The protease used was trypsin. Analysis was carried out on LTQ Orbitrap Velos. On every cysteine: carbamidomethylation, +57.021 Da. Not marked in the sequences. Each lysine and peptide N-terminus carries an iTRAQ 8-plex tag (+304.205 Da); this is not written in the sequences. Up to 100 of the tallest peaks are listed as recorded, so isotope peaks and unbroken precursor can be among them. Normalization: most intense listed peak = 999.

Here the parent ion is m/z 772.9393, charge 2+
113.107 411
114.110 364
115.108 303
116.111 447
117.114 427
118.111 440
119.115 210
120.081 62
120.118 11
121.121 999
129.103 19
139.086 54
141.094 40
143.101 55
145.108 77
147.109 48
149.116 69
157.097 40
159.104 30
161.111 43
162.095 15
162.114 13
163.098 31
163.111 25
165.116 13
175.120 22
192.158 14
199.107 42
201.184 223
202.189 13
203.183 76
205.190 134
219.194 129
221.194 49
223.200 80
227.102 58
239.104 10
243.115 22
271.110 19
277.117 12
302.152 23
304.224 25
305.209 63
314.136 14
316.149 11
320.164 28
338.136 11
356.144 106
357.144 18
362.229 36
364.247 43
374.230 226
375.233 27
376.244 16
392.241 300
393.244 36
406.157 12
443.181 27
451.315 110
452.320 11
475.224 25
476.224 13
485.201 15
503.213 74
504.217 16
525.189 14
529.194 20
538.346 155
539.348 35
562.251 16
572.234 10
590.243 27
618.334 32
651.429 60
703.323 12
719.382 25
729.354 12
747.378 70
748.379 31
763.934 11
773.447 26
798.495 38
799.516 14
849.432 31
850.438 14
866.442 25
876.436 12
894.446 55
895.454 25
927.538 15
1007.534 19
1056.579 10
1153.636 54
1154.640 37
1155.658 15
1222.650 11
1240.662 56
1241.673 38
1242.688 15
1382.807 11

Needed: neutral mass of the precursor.
M = (m/z − 1.00728) × 2 = 1543.864 Da.

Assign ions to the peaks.
451.315: y1
538.346: y2
651.429: y3
798.495: y4
927.538: y5
1056.579: y6
1153.636: y7
392.241: b1
618.334: b3
747.378: b4
894.446: b5
1007.534: b6
876.436: b5-H2O
364.247: a1
719.382: a4
763.934: p-H2O++
356.144: internal PEE
406.157: internal EEF
503.213: internal PEEF
703.323: internal PEEFIS
305.209: intact tag
113.107: tag reporter
114.110: tag reporter
115.108: tag reporter
116.111: tag reporter
117.114: tag reporter
118.111: tag reporter
119.115: tag reporter
120.118: tag reporter
121.121: tag reporter
357.144: internal PEE M+1
393.244: b1 M+1
452.320: y1 M+1
504.217: internal PEEF M+1
539.348: y2 M+1
748.379: b4 M+1
895.454: b5 M+1
1154.640: y7 M+1

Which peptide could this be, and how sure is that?
#1 SPEEFISK (99%)